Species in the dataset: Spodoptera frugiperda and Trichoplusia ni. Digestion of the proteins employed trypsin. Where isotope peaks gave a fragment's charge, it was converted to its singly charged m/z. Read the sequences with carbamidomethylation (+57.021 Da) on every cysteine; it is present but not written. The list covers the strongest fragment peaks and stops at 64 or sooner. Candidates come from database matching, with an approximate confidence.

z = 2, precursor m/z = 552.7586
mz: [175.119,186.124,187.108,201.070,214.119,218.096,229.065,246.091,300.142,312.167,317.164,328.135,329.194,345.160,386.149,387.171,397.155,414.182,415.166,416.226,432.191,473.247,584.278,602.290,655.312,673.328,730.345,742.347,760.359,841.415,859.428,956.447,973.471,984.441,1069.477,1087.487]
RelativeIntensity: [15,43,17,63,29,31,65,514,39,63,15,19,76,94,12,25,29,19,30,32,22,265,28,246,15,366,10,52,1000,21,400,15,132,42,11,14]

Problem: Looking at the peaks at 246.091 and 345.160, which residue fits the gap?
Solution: The step is 99.069; valine (V) has residue mass 99.068 and matches it.

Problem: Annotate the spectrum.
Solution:
175.119 → y1 +R
329.194 → y3 +PG
416.226 → y4 +S
473.247 → y5 +G
602.290 → y6 +E
673.328 → y7 +A
760.359 → y8 +S
859.428 → y9 +V
973.471 → y10 +N
246.091 → b2 +MN
345.160 → b3 +V
432.191 → b4 +S
312.167 → y3-17
584.278 → y6-18
655.312 → y7-18
742.347 → y8-18
841.415 → y9-18
956.447 → y10-17
229.065 → b2-17
328.135 → b3-17
414.182 → b4-18
415.166 → b4-17
218.096 → a2
317.164 → a3
186.124 → int NV-28
187.108 → int VS
214.119 → int NV

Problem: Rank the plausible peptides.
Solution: MNVSAEGSPGR (almost certain, 99%)

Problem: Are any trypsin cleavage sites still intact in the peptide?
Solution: No, none.